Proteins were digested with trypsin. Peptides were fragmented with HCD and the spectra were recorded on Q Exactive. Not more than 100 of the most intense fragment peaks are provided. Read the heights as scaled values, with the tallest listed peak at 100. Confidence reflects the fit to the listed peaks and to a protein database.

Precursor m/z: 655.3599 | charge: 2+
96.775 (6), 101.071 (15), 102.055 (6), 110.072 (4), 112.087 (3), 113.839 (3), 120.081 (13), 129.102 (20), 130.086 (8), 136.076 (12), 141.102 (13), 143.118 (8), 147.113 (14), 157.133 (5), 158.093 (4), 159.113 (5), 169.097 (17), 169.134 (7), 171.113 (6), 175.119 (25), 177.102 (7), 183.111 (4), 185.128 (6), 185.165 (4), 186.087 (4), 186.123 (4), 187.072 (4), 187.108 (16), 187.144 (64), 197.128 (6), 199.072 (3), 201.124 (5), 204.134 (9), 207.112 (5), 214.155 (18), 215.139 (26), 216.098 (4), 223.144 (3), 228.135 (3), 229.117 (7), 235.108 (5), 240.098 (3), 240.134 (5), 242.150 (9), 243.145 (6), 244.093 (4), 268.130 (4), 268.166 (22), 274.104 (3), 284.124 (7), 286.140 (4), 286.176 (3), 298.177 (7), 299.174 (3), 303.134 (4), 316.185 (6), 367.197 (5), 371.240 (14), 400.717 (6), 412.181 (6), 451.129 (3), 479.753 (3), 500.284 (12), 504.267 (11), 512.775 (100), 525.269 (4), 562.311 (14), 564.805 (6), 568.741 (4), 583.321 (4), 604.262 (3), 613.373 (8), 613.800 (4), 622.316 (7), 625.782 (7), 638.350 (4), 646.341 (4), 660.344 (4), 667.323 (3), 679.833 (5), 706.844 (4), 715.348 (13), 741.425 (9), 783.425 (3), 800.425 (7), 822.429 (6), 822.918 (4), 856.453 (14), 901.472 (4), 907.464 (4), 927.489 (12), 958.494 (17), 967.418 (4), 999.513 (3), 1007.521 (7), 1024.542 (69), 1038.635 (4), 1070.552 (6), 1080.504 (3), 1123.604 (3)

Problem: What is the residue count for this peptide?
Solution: Peptide length = 12 residues.

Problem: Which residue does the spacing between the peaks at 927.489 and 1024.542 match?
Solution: The difference is 97.053, which corresponds to proline (P), residue mass 97.053.

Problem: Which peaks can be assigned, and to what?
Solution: 512.775: y9++; 1024.542: y9+; 175.119: y1+; 268.166: b3-H2O+; 169.097: b2-H2O+; 187.108: b2+; 101.071: imm Q; 562.311: y10++; 371.240: y3+; 856.453: y7+; 500.284: y4+; 927.489: y8+; 741.425: y6+; 613.373: y5+; 284.124: internal PAD; 1007.521: y9-NH3+; 412.181: internal PADQ; 102.055: imm E; 159.113: a2+; 525.269: internal PADQI; 158.093: y1-NH3+; 1123.604: y10+; 286.176: b3+; 112.087: imm R-NH3

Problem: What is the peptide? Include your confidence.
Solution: {"VSVPADQIEPVR": "99%"}

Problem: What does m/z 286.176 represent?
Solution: The peak at m/z 286.176 comes from b3+, that is, the first 3 residues (VSV), charge 1+.

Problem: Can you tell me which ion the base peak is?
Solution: Ion y9++ is the peak at m/z 512.775: the last 9 residues (PADQIEPVR), charge 2+.